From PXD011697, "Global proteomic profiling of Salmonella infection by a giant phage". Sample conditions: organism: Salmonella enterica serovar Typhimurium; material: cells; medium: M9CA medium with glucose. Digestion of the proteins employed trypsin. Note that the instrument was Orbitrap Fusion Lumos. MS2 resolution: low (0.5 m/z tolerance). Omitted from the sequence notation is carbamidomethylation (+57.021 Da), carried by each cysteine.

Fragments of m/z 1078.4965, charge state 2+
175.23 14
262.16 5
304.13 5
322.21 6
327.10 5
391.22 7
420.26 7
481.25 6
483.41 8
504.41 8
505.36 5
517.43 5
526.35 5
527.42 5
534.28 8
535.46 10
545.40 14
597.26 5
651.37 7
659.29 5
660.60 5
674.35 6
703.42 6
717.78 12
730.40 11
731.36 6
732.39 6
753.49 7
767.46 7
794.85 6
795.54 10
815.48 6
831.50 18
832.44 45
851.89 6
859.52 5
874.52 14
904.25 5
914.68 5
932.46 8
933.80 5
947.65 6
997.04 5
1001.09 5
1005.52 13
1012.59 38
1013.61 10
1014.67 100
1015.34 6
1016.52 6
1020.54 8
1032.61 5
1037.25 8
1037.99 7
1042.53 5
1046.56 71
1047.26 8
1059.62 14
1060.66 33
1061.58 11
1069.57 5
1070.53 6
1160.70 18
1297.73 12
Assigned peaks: 175.23: y1 +R, 304.13: y2 +E, 545.40: y4 +QI, 674.35: y5 +E, 874.52: y7 +SL, 1059.62: y9 +GQ, 1160.70: y10 +T, 1297.73: y11 +H, 717.78: y12(2+) +H, 753.49: y13(2+) +A, 262.16: b2 +M[Oxidation]N, 391.22: b3 +E, 504.41: b4 +L, 651.37: b5 +M[Oxidation], 859.52: b7 +AH, 1042.53: y9-17, 831.50: a7
Best hit: M[Oxidation]NELM[Oxidation]AHHTGQSLEQIER - near certain, 99%
Chemical formula: C87H142N28O32S2
Precursor mass error: -0.1 ppm
Cleavages seen: 13 of 17
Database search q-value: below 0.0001
Observed mass: 2154.978 Da
Order not shown by the fragments: M1-N2, G10-Q11, S12-L13, Q15-I16